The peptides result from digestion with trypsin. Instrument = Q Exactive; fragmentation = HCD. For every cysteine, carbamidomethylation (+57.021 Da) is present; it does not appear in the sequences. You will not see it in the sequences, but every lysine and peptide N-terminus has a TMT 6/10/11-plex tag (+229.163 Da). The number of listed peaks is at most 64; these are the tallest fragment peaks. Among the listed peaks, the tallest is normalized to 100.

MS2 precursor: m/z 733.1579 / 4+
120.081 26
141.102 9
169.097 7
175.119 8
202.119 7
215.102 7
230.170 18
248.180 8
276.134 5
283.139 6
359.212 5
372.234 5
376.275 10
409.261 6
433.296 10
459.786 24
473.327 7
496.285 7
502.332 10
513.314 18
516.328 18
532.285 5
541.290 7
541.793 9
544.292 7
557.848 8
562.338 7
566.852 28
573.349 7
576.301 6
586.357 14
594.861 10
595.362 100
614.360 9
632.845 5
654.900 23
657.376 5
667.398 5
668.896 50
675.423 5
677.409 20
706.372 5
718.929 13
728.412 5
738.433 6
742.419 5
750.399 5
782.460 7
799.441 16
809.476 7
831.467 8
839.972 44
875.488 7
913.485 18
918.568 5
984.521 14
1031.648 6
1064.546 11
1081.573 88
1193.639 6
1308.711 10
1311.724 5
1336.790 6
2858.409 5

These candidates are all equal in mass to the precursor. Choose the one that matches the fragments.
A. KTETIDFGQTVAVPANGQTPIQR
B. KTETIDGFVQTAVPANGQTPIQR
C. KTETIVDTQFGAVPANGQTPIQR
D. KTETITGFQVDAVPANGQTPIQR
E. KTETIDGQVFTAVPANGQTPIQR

D; KTETITGFQVDAVPANGQTPIQR.

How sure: 0.99
Marked peaks: imm F (120.081); internal PA-CO (141.102); internal PA (169.097); y1 (175.119); internal VD (215.102); whole tag (230.170); internal FQ (276.134); internal PAN (283.139); b3²⁺ (409.261); b4²⁺ (459.786); y4-NH3 (496.285); y4 (513.314); b5²⁺ (516.328); y10-H2O²⁺ (532.285); y10²⁺ (541.290); y10²⁺ iso1 (541.793); b6-H2O²⁺ (557.848); b6²⁺ (566.852); b7-H2O²⁺ (586.357); b7²⁺ (595.362); y5 (614.360); b8²⁺ (668.896); y6 (742.419); b10²⁺ (782.460); y7 (799.441); b11-NH3²⁺ (831.467); b11²⁺ (839.972); b12²⁺ (875.488); y8 (913.485); b4 (918.568); y9 (984.521); b5 (1031.648); y10-NH3 (1064.546); y10 (1081.573); b8 (1336.790)